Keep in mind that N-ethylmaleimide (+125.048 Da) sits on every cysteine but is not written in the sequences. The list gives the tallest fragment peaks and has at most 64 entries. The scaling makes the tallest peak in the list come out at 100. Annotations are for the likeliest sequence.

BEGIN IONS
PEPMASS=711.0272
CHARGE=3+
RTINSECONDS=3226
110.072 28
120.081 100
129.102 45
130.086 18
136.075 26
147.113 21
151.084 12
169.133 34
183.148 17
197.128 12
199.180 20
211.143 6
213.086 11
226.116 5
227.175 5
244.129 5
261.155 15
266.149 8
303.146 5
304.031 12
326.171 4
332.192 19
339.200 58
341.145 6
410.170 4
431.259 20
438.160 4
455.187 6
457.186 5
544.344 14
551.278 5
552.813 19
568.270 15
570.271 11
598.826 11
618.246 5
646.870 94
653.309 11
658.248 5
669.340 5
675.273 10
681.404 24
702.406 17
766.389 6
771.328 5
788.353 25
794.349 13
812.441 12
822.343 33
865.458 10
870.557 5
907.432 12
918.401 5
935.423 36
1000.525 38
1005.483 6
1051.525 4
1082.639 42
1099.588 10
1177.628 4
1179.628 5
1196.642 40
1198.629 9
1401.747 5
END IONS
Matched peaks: y1 at 147.11 | y2 at 261.16 | y3 at 332.19 | y4 at 431.26 | y5 at 544.34 | y6 at 681.40 | y7 at 812.44 | y9 at 1000.53 | y10 at 1099.59 | y11 at 1196.64 | y11(2+) at 598.83 | b2 at 211.14 | b3 at 326.17 | b6 at 568.27 | b8 at 788.35 | b9 at 935.42 | y1-H2O at 129.10 | y1-NH3 at 130.09 | y2-NH3 at 244.13 | y11-NH3 at 1179.63 | b8-NH3 at 771.33 | b9-NH3 at 918.40 | a2 at 183.15 | a9 at 907.43 | internal-PV-CO at 169.13 | internal-PV at 197.13 | internal-PN[+0.9840] at 213.09 | internal-PN[+0.9840]GA at 341.15 | internal-PN[+0.9840]GAN at 455.19 | internal-STMH at 457.19 | internal-PN[+0.9840]GANY at 618.25 | internal-PVSTMH at 653.31 | imm(H) at 110.07 | imm(F) at 120.08 | imm(Y) at 136.08
Possible peptides: {"LPN[+0.9840]GANYGFPVSTMHIVANK": "90%", "LPNGAN[+0.9840]YGFPVSTMHIVANK": "5%"}
The doubt is over which residue is modified.
Mods: deamidation on N3; Monoisotopic mass: 2130.0568 Da; Precursor error: +1.4 ppm; Bonds covered: 14 of 19; Protein's organism: Escherichia coli; Observed mass: 2130.060 Da

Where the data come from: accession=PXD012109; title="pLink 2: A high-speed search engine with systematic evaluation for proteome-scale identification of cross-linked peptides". Sample origin: Escherichia coli. Benchmarking study for the cross-linked peptide search engine pLink 2 using 15N metabolically labeled datasets. This run belongs to the E. coli disulfide (SS) dataset: periplasmic proteins from unlabeled and 15N-labeled E. coli cells mixed 1:1, used to evaluate identification precision of native disulfide cross-links. Conditions of this sample: material: periplasmic proteins; medium: M9 medium; mixed: unlabeled and 15N-labeled cells; fraction: 7. The sample was digested using trypsin. Fragmentation was carried out by HCD, with Q Exactive as the instrument.